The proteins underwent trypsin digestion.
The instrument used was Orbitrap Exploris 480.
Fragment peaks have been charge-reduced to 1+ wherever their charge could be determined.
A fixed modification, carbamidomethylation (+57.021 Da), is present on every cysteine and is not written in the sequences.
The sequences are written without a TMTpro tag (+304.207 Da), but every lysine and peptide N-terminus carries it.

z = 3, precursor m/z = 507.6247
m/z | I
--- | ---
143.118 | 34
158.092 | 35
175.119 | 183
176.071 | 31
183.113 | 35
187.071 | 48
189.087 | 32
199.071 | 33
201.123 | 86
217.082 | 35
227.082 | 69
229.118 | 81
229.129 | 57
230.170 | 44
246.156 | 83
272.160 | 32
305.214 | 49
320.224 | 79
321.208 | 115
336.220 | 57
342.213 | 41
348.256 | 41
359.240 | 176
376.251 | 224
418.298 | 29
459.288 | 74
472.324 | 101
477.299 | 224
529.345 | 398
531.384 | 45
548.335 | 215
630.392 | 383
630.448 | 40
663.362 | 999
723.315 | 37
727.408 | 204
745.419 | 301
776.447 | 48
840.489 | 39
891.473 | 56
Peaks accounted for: {"663.362": "b(4)", "529.345": "y(5)", "630.392": "y(6)", "745.419": "y(7)", "477.299": "b(2)", "376.251": "b(1)", "548.335": "b(3)", "727.408": "y(7)-H2O", "175.119": "y(1)", "359.240": "y(3)", "472.324": "y(4)", "201.123": "int DL-CO", "246.156": "y(2)", "229.118": "int DL", "459.288": "b(2)-H2O", "229.129": "y(2)-NH3", "891.473": "b(6)", "305.214": "intact tag", "187.071": "int AD", "776.447": "b(5)", "348.256": "a(1)", "342.213": "y(3)-NH3", "840.489": "y(8)-H2O", "217.082": "int DT", "158.092": "y(1)-NH3", "199.071": "int DT-H2O", "189.087": "int DT-CO", "272.160": "int TGL"}
Candidate peptides:
#1 ATADLDTGLIAR - near certain, 99%
Modified residues: only the fixed ones | Chemical formula: C59[13C]7H114N16[15N]2O22 | Calculated monoisotopic mass: 1519.8531 Da | Precursor error: -0.5 ppm | Cleavages seen: 11 of 11 | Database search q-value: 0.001 | Precursor neutral mass: 1519.852 Da | Cleavage: one end was not made by the enzyme | Residues the ladder does not order: none